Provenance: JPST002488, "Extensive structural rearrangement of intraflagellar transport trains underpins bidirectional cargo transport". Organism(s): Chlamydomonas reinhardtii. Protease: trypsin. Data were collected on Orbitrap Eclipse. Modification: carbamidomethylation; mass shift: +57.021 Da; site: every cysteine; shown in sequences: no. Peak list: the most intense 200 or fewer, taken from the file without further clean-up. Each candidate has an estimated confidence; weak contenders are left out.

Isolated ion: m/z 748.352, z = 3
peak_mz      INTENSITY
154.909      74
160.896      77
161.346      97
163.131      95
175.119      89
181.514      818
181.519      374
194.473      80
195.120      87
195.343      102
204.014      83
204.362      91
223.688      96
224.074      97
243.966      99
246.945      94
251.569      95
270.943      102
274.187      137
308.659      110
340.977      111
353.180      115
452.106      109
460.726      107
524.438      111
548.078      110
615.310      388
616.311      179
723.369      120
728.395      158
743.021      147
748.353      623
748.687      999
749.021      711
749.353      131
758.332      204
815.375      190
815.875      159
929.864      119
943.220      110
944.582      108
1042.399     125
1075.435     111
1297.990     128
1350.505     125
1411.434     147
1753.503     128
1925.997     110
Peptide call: KRPASTLDGDDDDELPDEVR
Posterior probability: 60%
Measured neutral mass: 2242.034 Da
Annotated peaks:
y1 175.12
y2 274.19
y5 615.31
y6 728.40
b14++ 758.33
p+++ 748.35
y5 13C 616.31
p+++ 13C 748.69
p+++ 13C2 749.02
p+++ 13C3 749.35